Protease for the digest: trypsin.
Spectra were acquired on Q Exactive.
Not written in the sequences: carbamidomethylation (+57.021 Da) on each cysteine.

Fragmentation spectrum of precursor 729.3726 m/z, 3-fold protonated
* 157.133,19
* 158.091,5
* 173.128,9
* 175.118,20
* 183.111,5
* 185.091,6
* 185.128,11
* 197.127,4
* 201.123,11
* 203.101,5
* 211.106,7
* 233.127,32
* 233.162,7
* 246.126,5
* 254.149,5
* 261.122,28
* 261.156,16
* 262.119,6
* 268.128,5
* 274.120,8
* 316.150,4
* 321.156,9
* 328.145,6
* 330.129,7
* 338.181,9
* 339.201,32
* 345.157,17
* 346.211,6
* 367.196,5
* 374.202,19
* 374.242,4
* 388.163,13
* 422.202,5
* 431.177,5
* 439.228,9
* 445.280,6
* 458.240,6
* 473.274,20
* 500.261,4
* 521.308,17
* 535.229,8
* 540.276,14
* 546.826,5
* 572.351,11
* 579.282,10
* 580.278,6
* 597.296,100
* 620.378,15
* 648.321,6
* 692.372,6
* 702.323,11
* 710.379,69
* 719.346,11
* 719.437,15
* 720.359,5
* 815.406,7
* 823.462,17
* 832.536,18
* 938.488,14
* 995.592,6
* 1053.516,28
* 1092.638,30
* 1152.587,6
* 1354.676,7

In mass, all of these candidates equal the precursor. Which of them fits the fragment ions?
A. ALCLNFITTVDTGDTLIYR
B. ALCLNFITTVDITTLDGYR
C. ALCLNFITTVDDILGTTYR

C (ALCLNFITTVDDILGTTYR). Totals of matched b and y ions: 10 for A, 10 for B and 15 for C.

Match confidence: confident, 99%
Ions assigned:
ion	m/z
a(2)+	157.133
y(1)-NH3+	158.091
internal TV-CO	173.128
y(1)+	175.118
internal TV-H2O	183.111
internal TT-H2O	185.091
b(2)+	185.128
internal TV	201.123
internal TT	203.101
internal LC-CO	246.126
internal NF	262.119
internal LC	274.120
internal TVD	316.150
y(2)-NH3+	321.156
internal VDD	330.129
y(2)+	338.181
b(3)+	345.157
internal CLN	388.163
y(3)-NH3+	422.202
internal TVDD	431.177
y(3)+	439.228
b(4)+	458.240
internal CLNF	535.229
y(4)+	540.276
y(5)-H2O+	579.282
y(5)+	597.296
y(6)-H2O+	692.372
b(6)-NH3+	702.323
y(6)+	710.379
b(6)+	719.346
b(7)-NH3+	815.406
y(7)+	823.462
y(8)+	938.488
y(9)+	1053.516
y(10)+	1152.587
y(12)+	1354.676